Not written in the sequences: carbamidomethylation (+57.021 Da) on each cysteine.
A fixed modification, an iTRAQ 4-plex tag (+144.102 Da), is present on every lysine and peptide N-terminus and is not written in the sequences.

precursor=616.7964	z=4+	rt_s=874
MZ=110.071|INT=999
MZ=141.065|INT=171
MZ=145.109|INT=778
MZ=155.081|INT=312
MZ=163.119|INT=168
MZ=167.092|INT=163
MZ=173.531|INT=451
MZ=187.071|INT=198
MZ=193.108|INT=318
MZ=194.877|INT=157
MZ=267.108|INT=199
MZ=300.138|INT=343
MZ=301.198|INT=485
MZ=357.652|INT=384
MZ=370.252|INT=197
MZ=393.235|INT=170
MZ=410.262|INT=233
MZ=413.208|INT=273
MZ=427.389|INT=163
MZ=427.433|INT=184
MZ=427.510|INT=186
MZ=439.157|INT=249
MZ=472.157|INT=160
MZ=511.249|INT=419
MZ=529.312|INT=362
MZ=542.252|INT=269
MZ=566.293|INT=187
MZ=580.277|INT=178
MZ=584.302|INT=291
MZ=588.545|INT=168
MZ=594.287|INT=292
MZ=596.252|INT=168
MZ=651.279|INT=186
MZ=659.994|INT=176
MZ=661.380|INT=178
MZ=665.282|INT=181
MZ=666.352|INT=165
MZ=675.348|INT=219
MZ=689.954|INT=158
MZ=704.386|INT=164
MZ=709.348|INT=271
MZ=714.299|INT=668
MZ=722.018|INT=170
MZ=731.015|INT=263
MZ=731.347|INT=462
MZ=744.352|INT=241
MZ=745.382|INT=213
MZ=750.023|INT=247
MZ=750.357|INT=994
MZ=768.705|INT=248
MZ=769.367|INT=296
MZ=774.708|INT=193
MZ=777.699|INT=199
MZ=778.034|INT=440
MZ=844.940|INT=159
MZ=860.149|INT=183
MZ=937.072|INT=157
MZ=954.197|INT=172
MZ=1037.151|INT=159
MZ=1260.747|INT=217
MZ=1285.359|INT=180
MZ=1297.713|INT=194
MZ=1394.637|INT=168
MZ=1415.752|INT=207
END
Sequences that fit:
* MHEGDEGPGHHHKPGLGEGTP 0.90
Modifications: only the fixed ones; Formula: C99[13C]6H158N32[15N]2O33S; Calculated monoisotopic mass: 2463.1593 Da; Mass error: -1.1 ppm; Share of listed intensity explained: 35%; Backbone bonds with an ion: 7 of 20; From protein: Protein S100-A9 (S100A9, P06702); Organism: Homo sapiens; Stretches of unproven order: M1-H2, E6-H10, H11-E18, T20-P21
Matched peaks: 584.302 y(16)(3+), 413.208 b(2), 542.252 b(3), 300.138 b(4)(2+), 714.299 b(5), 357.652 b(5)(2+), 596.252 b(10)(2+), 731.015 b(18)(3+), 750.023 b(19)(3+), 709.348 y(8)-H2O, 439.157 internal-HEGD, 511.249 internal-PGLGEG, 110.071 imm H, 145.109 cleaved tag, 731.347 b(18)(3+) 13C

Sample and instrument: The biological source of the sample is Homo sapiens. Pooled tissue disrupted in liquid nitrogen, lysed in 0.5% SDS/100 mM TEAB, BCA assay; serum pooled and depleted with MARS-14 column; iTRAQ labelling; LC-MS/MS on LTQ Orbitrap. Sample conditions: material: brain vessel tissue; groups in itraq mix: control and three intracranial aneurysm subgroups (pooled). Proteins were proteolysed with trypsin. Precursors were fragmented using HCD; instrument: LTQ Orbitrap.